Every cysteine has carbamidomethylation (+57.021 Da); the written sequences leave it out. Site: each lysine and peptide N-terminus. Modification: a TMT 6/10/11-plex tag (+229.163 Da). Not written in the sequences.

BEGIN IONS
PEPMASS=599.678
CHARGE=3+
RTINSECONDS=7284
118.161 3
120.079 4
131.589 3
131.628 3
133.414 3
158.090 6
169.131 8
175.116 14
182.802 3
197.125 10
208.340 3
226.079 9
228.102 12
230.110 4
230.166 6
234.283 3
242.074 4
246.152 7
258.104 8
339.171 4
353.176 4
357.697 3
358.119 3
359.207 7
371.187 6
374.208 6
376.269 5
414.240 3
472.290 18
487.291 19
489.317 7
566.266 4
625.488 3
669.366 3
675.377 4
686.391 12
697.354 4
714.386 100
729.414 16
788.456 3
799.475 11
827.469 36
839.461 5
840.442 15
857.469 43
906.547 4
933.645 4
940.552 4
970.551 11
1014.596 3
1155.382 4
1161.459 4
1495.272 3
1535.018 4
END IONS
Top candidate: ELQNLIQELLQAR 99%
Modified residues: only the fixed ones; Bonds covered: 10 of 12; From protein: Calbindin (Calb1, P12658); Protein positions: 35-47; Order taken from the database: Q3-N4, E8-L9
Peak assignments: {"158.090": "y1-NH3", "175.116": "y1", "230.110": "QE-CO internal", "230.166": "whole tag", "246.152": "y2", "258.104": "QE internal", "353.176": "IQE-H2O internal", "359.207": "b1", "371.187": "IQE internal", "374.208": "y3", "472.290": "b2", "487.291": "y4", "686.391": "a4", "697.354": "b4-NH3", "714.386": "b4", "729.414": "y6", "799.475": "a5", "827.469": "b5", "839.461": "y7-H2O", "840.442": "y7-NH3", "857.469": "y7", "940.552": "b6", "970.551": "y8"}

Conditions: Sample organism: Mus musculus. Enzymatic digestion was performed using trypsin. Note that the data were acquired on Orbitrap Exploris 240 with HCD fragmentation.